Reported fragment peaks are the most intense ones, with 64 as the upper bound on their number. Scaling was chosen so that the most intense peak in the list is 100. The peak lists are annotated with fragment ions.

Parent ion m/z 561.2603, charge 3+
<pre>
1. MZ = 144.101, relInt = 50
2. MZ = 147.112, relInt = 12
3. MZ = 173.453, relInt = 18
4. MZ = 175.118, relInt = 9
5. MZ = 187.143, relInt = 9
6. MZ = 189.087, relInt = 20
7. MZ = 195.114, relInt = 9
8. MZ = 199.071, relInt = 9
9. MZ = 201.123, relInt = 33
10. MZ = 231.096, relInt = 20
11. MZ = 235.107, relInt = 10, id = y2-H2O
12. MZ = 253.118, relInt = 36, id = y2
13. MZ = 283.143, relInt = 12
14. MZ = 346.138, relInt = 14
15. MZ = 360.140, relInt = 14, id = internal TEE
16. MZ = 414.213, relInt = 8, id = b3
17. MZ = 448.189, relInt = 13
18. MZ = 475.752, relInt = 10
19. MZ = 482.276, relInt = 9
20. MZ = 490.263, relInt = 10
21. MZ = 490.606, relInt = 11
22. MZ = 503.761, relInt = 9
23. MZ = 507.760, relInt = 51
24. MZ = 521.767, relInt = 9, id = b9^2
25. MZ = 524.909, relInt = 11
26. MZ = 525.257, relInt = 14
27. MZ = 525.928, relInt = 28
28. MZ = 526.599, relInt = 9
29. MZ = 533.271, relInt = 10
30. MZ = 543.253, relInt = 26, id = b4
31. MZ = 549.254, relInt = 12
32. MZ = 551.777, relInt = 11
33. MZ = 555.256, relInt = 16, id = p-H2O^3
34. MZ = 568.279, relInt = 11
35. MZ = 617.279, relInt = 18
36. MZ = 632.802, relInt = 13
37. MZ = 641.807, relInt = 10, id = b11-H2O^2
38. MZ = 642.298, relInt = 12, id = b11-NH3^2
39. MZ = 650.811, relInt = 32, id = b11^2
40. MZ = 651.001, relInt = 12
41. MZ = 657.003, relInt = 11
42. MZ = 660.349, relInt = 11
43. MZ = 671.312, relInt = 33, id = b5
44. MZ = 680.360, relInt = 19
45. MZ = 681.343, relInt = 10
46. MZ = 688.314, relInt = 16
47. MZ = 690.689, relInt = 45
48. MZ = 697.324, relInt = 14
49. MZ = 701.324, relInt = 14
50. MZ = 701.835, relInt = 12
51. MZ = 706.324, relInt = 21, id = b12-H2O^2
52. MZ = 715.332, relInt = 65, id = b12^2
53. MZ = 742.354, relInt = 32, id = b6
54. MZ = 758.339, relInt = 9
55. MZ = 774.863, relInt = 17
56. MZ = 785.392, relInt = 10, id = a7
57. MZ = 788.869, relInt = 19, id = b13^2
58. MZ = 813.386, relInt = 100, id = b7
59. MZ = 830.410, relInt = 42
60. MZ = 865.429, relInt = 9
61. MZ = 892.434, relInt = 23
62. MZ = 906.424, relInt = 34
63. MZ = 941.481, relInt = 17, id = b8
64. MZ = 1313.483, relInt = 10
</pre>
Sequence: RQEEQAAKTEEEFS, 99%
Modified residues: none
Molecular formula: C69H108N20O29
Monoisotopic mass: 1680.7591 Da
Mass error: -0.0 ppm
Matched intensity: 38%
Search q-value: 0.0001
Protein match: RelA/SpoT domain protein (CLOSTASPAR_06516, C0DB61)

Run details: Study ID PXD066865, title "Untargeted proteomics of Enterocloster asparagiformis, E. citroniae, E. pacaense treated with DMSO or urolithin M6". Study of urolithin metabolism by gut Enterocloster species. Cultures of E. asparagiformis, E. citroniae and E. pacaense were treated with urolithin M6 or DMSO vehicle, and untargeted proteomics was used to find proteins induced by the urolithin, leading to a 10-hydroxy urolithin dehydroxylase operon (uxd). Sample details: material: cell lysate; treatment: vehicle (DMSO); time: 4 h. Cleavage enzyme: trypsin. The experiment used Orbitrap Fusion as its mass spectrometer.